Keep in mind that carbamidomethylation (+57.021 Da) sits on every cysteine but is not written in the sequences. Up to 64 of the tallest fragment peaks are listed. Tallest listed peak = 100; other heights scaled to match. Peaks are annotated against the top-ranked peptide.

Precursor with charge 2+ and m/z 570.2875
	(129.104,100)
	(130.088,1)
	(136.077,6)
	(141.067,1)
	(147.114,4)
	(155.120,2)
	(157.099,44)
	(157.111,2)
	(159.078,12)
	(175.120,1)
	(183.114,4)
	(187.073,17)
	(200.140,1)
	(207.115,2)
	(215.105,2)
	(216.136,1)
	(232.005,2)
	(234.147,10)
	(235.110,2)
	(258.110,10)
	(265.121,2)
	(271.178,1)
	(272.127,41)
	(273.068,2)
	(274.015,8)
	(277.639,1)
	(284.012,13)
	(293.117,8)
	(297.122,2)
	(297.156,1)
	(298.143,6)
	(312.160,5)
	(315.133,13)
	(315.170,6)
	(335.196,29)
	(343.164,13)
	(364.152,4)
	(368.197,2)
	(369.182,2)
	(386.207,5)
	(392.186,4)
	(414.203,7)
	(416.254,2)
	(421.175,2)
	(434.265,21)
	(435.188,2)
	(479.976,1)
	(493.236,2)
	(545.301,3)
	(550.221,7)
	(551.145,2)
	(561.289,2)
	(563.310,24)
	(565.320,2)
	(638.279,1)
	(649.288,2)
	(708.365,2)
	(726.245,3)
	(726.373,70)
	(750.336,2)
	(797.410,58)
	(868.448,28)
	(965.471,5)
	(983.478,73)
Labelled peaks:
a2 129.104
y1-NH3 130.088
imm(Y) 136.077
y1 147.114
b2 157.099
int. DA-CO 159.078
int. DA 187.073
int. AY-CO 207.115
int. VD 215.105
y2-H2O 216.136
y2 234.147
int. AY 235.110
int. DAA 258.110
int. YE-CO 265.121
b3 272.127
int. YE 293.117
a4 315.170
y3 335.196
b4 343.164
int. AYE 364.152
a5 386.207
int. YEV 392.186
b5 414.203
y4-H2O 416.254
int. DAAY 421.175
y4 434.265
int. AAYE 435.188
int. YEVT 493.236
y5-H2O 545.301
y5 563.310
y6-H2O 708.365
y6 726.373
y7 797.410
y8 868.448
y9-H2O 965.471
y9 983.478
Possible peptides:
1) GVDAAYEVTSK, 99%
PTMs: none | Molecular formula: C49H78N12O19 | Share of listed intensity explained: 87% | Bond coverage: 9 of 10 | Protein: Stromelysin-1 (MMP3, P08254) | Species: Homo sapiens | Measured neutral mass: 1138.560 Da | Stretches of unproven order: G1-V2

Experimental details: The sample is from Homo sapiens. Precursors were fragmented using HCD.